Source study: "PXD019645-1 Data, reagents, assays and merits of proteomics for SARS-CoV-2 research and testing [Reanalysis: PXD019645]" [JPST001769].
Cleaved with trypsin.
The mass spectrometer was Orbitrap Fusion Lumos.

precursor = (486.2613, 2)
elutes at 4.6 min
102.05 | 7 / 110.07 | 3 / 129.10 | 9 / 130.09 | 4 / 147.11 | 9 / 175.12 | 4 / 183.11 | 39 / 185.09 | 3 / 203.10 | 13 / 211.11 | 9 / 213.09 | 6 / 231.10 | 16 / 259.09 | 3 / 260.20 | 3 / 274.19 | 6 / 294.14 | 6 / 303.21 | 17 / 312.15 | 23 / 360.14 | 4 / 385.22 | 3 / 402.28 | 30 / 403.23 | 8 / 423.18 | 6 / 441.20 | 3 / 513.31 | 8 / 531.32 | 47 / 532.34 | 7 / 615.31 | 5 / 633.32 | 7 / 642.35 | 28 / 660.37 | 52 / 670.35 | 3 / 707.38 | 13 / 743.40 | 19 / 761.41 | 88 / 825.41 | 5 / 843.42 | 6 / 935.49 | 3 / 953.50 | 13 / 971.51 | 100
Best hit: (pyro)-QVTEEVRK
Posterior probability: 99%
Calculated mass: 970.5084 Da; Error: -0.3 ppm; Backbone bonds with an ion: 6 of 7; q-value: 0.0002
Assigned peaks: 102.05 [imm(E)]; 129.10 [y1-18]; 130.09 [y1-17]; 147.11 [y1]; 183.11 [a2]; 203.10 [internal TE-28]; 211.11 [b2]; 213.09 [internal TE-18]; 231.10 [internal TE]; 259.09 [internal EE]; 294.14 [b3-18]; 303.21 [y2]; 312.15 [b3]; 360.14 [internal TEE]; 385.22 [internal EVR]; 402.28 [y3]; 423.18 [b4-18]; 441.20 [b4]; 513.31 [y4-18]; 531.32 [y4]; 642.35 [y5-18]; 660.37 [y5]; 743.40 [y6-18]; 761.41 [y6]; 825.41 [b7]; 971.51 [prec]